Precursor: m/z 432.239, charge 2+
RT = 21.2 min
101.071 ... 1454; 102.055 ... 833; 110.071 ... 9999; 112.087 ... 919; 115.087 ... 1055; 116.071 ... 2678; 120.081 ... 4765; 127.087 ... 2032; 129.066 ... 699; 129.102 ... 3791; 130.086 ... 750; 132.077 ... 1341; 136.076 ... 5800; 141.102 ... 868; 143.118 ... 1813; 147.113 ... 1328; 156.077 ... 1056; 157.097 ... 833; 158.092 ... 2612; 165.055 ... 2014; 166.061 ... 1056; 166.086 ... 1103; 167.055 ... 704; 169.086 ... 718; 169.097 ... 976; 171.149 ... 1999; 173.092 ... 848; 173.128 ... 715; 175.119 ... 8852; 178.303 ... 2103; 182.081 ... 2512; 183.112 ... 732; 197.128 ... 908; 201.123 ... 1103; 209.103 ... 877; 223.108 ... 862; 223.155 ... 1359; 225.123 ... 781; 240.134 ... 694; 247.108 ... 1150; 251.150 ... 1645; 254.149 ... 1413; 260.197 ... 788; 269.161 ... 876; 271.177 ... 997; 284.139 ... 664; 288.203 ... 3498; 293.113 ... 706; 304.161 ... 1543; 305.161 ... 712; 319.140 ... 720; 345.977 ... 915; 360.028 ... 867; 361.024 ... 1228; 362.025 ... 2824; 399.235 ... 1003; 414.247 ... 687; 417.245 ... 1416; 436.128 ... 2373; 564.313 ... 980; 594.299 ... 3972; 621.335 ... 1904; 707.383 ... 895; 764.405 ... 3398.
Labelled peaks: 175.119 [y(1)+] | 120.081 [Imm-F] | 594.299 [y(5)+] | 129.102 [a(2)+] | 764.405 [y(7)+] | 158.092 [y(1)-NH3+] | 112.087 [Imm-R-NH3] | 707.383 [y(6)+] | 157.097 [b(2)+] | 305.161 [y(2)-NH3+]
Candidate: VGIGNTFR (98%)
Calculated mass: 862.4661 Da
Bonds covered: 4 of 7
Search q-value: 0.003
Cleavage: one end was not made by the enzyme
Residues the ladder does not order: G4-F7

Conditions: Taxon: Scylla paramamosain. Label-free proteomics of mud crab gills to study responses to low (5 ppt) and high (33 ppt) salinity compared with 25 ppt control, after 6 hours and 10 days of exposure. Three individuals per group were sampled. Digestion: trypsin. Fragmentation by HCD; spectra measured on Orbitrap Fusion Lumos.